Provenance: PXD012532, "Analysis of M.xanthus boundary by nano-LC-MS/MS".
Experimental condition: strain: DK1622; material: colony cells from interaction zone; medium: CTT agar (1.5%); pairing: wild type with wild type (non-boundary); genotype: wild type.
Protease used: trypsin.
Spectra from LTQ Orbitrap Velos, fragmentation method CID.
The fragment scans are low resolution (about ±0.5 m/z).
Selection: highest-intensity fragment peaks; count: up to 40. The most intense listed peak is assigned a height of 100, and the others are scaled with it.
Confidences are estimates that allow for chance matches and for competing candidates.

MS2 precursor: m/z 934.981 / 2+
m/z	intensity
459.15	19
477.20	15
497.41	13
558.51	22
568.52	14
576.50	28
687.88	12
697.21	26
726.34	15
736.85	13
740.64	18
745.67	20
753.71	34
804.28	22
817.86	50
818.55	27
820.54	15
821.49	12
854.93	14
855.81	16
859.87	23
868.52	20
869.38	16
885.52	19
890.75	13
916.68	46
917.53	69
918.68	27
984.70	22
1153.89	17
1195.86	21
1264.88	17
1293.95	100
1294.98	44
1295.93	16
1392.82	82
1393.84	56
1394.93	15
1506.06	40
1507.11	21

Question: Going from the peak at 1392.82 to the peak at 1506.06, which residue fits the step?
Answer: The residue mass of leucine or isoleucine (L/I) is 113.08, which matches the gap of 113.24.

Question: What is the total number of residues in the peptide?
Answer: Residues: 18.

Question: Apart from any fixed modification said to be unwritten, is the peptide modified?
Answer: Modifications to report: none.

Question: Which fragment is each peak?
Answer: 558.51 (y5-H2O), 568.52 (b6), 576.50 (y5), 697.21 (b14^2), 740.64 (b8), 753.71 (b15^2), 984.70 (b10), 1293.95 (b13), 1294.98 (b13 isotope), 1392.82 (b14), 1393.84 (b14 isotope), 1506.06 (b15), 1507.11 (b15 isotope)

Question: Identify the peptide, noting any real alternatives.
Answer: KPGDAVTADEPLVVLETD (prob. 99%)

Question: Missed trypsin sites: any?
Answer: Zero.